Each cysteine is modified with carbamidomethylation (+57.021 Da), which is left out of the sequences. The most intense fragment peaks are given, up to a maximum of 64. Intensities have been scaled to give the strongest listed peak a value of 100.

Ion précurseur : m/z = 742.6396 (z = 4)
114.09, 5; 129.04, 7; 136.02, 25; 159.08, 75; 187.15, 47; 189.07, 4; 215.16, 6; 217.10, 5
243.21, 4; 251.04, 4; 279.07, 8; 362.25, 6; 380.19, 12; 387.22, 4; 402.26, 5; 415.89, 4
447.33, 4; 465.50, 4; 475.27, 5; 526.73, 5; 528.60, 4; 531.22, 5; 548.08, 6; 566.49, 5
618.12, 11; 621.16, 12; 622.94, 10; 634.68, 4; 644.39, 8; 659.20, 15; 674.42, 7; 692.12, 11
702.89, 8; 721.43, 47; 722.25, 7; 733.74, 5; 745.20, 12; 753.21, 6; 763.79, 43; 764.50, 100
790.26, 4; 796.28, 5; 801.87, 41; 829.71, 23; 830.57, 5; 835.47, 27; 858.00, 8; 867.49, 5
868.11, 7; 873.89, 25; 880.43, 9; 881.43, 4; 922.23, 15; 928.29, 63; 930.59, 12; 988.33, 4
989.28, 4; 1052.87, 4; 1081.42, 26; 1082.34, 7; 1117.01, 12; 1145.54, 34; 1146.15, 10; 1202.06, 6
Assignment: SVYDTLGAGEDTPSRFSELIGKLEAALK [99%]
Modifications: none
Chemical formula: C131H211N33O45
Calculated mass: 2966.5237 Da
Precursor error: +1.9 ppm
Protein: RNA polymerase sigma factor (ecfG, A0A1S1P3C6)
Species: Methylorubrum extorquens
Precursor neutral mass: 2966.529 Da
Order not shown by the fragments: S1-V2, Y3-D4, P13-I20, G21-K22, A25-K28
Fragment ions:
402.26,y4
531.22,y5
644.39,y6
829.71,y8
880.43,y16^2
930.59,y17^2
988.33,y18^2
659.20,y18^3
1052.87,y19^2
1081.42,y20^2
721.43,y20^3
1117.01,y21^2
1145.54,y22^2
763.79,y22^3
801.87,y23^3
835.47,y24^3
928.29,y26^3
187.15,b2
129.04,y1-H2O
243.21,y2-NH3
447.33,b4-H2O
159.08,a2
873.89,y25^3 or b25-H2O^3
136.02,imm(Y)
830.57,y8 13C

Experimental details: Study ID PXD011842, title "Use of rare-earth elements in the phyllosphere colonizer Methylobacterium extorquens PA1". Source species: Methylorubrum extorquens PA1. Sample details: strain: PA1; material: bacterial cells. Proteins were proteolysed with trypsin. Instrument: Orbitrap Fusion, HCD. Fragment masses are of low resolution, good to about 0.5 m/z.